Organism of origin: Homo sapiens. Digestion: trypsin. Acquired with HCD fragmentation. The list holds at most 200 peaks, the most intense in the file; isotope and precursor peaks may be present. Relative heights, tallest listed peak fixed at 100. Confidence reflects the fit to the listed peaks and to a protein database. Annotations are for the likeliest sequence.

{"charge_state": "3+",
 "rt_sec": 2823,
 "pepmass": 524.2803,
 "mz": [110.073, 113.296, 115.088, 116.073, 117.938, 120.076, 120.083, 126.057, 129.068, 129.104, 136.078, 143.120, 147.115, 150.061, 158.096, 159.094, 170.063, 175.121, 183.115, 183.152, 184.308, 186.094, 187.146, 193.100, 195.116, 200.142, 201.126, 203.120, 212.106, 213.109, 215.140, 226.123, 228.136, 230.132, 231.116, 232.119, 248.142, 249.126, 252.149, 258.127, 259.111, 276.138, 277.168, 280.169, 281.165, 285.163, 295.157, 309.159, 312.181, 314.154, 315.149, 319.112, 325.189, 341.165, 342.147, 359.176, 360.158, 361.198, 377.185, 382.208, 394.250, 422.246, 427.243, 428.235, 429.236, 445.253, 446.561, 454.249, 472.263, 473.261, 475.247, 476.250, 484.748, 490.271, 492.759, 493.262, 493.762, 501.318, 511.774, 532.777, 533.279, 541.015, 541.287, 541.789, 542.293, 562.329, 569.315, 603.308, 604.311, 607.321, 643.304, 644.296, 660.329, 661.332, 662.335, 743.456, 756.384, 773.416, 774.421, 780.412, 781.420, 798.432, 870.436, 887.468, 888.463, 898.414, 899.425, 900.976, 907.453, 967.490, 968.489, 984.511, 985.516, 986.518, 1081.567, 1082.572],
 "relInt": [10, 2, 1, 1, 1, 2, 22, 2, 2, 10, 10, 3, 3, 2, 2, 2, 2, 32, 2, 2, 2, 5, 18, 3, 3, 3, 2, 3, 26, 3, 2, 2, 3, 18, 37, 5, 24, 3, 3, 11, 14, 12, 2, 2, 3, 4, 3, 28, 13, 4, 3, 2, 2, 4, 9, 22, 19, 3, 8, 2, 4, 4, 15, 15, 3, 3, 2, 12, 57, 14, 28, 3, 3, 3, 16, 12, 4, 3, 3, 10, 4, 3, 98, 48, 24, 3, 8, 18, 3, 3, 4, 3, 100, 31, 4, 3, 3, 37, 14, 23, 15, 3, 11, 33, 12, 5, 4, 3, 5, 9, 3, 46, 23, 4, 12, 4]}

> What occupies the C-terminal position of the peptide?
Arginine, i.e. R.

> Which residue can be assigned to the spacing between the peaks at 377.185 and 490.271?
With a residue mass of 113.084, leucine or isoleucine (L/I) matches the gap of 113.086.

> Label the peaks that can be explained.
imm. H at 110.073, imm. F at 120.083, imm. Y at 136.078, y1-NH3 at 158.096, y1 at 175.121, internal TL-CO at 187.146, internal PP at 195.116, internal NL-CO at 200.142, internal PN at 212.106, internal PN isotope at 213.109, internal TL at 215.140, internal NL at 228.136, internal FT-H2O at 231.116, internal FT-H2O isotope at 232.119, a2 at 248.142, internal FT at 249.126, b2-H2O at 258.127, b2-NH3 at 259.111, b2 at 276.138, y2-NH3 at 295.157, internal PPN at 309.159, y2 at 312.181, internal PNL at 325.189, b3-H2O at 359.176, b3-NH3 at 360.158, b3 at 377.185, internal LPPN at 422.246, b4-H2O at 472.263, y3 at 475.247, y3 isotope at 476.250, b4 at 490.271, y8^2+ at 492.759, y8^2+ isotope at 493.262, y8^2+ 2nd isotope at 493.762, y9-NH3^2+ at 532.777, y9-NH3^2+ isotope at 533.279, y9^2+ at 541.287, y9^2+ isotope at 541.789, y9^2+ 2nd isotope at 542.293, b5-H2O at 569.315, y4 at 603.308, y4 isotope at 604.311, y5-NH3 at 643.304, y5 at 660.329, y5 isotope at 661.332, y5 2nd isotope at 662.335, y6-NH3 at 756.384, y6 at 773.416, y6 isotope at 774.421, b7-H2O at 780.412, b7-H2O isotope at 781.420, b7 at 798.432, y7-NH3 at 870.436, y8-NH3 at 967.490, y8-NH3 isotope at 968.489, y8 at 984.511, y8 isotope at 985.516, y8 2nd isotope at 986.518, y9 at 1081.567, y9 isotope at 1082.572

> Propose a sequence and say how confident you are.
#1 QFTLPPNLGQYHR | 0.99

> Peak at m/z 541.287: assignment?
The annotation at m/z 541.287 is y9^2+, which stands for the last 9 residues (PPNLGQYHR), charge 2+.

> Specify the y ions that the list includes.
y1, y2, y3, y4, y5, y6, y8 and y9.